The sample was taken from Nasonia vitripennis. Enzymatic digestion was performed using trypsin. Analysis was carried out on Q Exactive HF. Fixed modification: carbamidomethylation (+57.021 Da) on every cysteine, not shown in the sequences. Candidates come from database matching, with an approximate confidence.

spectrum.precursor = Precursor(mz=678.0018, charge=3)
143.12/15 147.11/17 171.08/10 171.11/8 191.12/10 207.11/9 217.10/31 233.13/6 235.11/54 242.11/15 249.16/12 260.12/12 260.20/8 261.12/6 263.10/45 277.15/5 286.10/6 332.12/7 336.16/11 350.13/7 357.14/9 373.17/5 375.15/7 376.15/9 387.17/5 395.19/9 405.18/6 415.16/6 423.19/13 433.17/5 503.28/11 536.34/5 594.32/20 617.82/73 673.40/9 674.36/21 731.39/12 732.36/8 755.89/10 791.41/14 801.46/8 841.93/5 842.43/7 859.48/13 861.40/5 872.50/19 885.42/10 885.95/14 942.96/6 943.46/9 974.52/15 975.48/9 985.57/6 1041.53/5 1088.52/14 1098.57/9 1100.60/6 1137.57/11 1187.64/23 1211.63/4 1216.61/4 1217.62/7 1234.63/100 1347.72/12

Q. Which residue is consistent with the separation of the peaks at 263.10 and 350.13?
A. A gap of 87.03 fits serine (S), residue mass 87.03.

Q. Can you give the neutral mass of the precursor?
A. The m/z less the proton mass (1.00728), all multiplied by 3, is 2030.984 Da.

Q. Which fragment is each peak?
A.
  147.11 y(1)
  260.20 y(2)
  503.28 y(4)
  731.39 y(6)
  859.48 y(7)
  974.52 y(8)
  1137.57 y(9)
  1234.63 y(10)
  617.82 y(10)++
  1347.72 y(11)
  674.36 y(11)++
  755.89 y(12)++
  791.41 y(13)++
  841.93 y(14)++
  942.96 y(16)++
  263.10 b(2)
  350.13 b(3)
  1216.61 y(10)-H2O
  332.12 b(3)-H2O
  433.17 b(4)-H2O
  235.11 a(2)
  233.13 internal PY-CO
  242.11 internal STA-H2O
  249.16 internal YL-CO
  260.12 internal STA
  261.12 internal PY
  277.15 internal YL
  336.16 internal TAY
  375.15 internal DSTA
  376.15 internal PYD
  423.19 internal STAY
  842.43 y(14)++ iso1
  943.46 y(16)++ iso1

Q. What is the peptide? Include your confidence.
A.
* FDSTAYLPYDKLDENIK | 0.99

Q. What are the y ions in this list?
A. y1, y2, y4, y6, y7, y8, y9, y10, y11, y12, y13, y14 and y16.

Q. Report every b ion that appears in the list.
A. b2 and b3.